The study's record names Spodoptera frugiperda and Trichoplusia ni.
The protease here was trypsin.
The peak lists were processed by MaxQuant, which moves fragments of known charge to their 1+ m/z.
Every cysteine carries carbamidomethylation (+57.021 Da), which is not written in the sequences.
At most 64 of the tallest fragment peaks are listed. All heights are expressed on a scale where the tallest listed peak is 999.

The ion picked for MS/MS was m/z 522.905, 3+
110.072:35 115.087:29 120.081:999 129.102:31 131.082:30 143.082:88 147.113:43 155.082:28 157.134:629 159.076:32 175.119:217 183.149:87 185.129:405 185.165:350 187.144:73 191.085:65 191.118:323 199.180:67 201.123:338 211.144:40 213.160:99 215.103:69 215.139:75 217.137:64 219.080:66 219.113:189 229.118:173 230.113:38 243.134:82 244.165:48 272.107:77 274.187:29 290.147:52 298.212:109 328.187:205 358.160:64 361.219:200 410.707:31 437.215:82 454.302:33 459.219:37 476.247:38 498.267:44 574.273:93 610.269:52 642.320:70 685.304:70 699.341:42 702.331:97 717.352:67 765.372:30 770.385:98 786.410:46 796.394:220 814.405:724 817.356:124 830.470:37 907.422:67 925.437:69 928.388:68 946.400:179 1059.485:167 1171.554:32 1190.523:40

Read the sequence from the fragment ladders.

Neutral mass 1565.693 Da (precursor m/z 522.905, 3+).

y series | from C-terminus | start H2O + H+ (19.018):
y1 175.119: +156.101 = R
y3 437.215: +262.096 = a mass that would fit D + F, or M + M
y4 574.273: +137.058 = H
y5 702.331: +128.058 = Q
y6 817.356: +115.025 = D
y7 946.400: +129.044 = E
y8 1059.485: +113.085 = L/I
y9 1190.523: +131.038 = M
Subtracting the last y ion from MH+: 376.18 = a gap that this step does not resolve

b-ion ladder, read starting at the N-terminus, from a single proton (1.007):
b2 219.113: +218.106 = a mass that would fit A + F
b3 290.147: +71.034 = A

Joining the ladders at b 290.147 and y 1190.523: 87.04 = S

Sequence with mass gaps: (218.106 Da)ASMLEDQH(262.096 Da)R. L is written for L/I.

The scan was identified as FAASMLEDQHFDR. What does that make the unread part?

218.106 = FA (calculated 218.106)
262.096 = FD (calculated 262.095)
Its calculated mass is 1565.693 Da, and the precursor gives 1565.693.

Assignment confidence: 99%
Peak assignments:
120.08  imm F
191.12  a2
175.12  y1
219.11  b2
946.40  y7
1059.49  y8
817.36  y6
702.33  y5
574.27  y4
437.22  y3
685.30  y5-NH3
928.39  y7-H2O
358.16  LED internal
290.15  b3
1190.52  y9
230.11  AAS internal
110.07  imm H